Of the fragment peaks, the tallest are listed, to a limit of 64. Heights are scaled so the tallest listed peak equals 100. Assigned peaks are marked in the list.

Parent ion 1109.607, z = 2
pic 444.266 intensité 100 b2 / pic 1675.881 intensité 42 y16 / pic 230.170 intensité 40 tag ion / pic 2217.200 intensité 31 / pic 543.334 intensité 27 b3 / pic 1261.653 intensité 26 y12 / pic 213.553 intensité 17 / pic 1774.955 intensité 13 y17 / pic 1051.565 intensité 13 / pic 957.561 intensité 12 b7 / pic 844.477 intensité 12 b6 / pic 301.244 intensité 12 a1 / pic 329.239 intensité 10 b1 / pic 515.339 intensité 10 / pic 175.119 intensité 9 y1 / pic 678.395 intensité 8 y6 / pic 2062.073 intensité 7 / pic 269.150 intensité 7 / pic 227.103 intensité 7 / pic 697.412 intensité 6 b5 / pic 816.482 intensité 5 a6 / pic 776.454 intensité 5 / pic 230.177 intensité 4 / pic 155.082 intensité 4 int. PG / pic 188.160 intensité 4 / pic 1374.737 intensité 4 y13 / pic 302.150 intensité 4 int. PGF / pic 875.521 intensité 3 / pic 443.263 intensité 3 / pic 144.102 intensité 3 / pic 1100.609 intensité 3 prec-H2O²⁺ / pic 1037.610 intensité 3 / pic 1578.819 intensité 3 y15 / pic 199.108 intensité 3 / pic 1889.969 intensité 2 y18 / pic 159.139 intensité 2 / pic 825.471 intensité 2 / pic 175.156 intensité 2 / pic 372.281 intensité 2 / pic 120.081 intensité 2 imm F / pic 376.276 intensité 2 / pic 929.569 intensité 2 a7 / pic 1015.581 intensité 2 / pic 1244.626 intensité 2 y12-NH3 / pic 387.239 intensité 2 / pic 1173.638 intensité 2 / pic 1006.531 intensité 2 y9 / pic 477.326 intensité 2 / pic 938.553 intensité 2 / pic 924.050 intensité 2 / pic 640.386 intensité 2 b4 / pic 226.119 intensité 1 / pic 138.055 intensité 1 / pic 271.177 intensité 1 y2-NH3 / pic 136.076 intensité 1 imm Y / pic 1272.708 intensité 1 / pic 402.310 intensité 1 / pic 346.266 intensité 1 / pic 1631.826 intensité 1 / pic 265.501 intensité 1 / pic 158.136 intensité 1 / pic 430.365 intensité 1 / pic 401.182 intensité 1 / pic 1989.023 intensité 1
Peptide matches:
* [TMT6plex]-VDVPGFLPGTAQEYGGIIR: very high
Modified residues: a TMT 6/10/11-plex tag on the N-terminus; Explained intensity: 69%; Protein: Propionyl-CoA carboxylase beta chain, mitochondrial (PCCB, P05166); Cleavage: one end was not made by the enzyme

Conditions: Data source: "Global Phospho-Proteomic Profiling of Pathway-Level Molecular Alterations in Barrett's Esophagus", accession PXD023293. Sample from Homo sapiens. Recorded for this sample: material: esophageal biopsy; multiplexed: Barrett's esophagus, paired adjacent normal and non-Barrett's control biopsies. The peptides result from digestion with trypsin. Spectra were acquired on Q Exactive HF-X. Peaks come from MaxQuant's processed lists, in which most multiply charged fragments are given as 1+.